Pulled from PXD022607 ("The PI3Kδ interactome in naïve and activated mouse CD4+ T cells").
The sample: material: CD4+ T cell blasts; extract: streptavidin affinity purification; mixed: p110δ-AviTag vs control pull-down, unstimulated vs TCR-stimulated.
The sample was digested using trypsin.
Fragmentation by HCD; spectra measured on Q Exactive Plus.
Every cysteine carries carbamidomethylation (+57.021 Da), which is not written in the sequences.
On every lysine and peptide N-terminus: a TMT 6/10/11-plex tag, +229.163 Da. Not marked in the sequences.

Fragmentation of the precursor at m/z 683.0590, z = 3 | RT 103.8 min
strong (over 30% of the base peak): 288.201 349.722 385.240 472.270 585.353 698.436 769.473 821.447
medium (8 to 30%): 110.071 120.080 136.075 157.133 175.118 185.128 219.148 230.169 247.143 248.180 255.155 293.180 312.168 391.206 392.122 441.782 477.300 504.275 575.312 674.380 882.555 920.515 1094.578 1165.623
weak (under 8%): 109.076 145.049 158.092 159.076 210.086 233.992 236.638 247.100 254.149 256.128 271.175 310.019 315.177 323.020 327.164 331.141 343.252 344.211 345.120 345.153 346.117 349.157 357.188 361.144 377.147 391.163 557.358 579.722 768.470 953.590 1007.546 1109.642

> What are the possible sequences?
NQLLAIASSVFVASQ[Deamidated]LR, very strong, 98%

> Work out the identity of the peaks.
120.080 [imm. F], 157.133 [int. LA-CO], 158.092 [y1-NH3], 159.076 [int. AS], 175.118 [y1], 185.128 [int. LA], 219.148 [int. VF-CO], 230.169 [cleaved tag], 247.143 [int. VF], 271.175 [y2-NH3], 288.201 [y2], 344.211 [b1], 472.270 [b2], 504.275 [y4], 557.358 [a3], 575.312 [y5], 585.353 [b3], 674.380 [y6], 698.436 [b4], 769.473 [b5], 821.447 [y7], 882.555 [b6], 920.515 [y8], 953.590 [b7], 1007.546 [y9], 1094.578 [y10], 1109.642 [b9-H2O], 1165.623 [y11]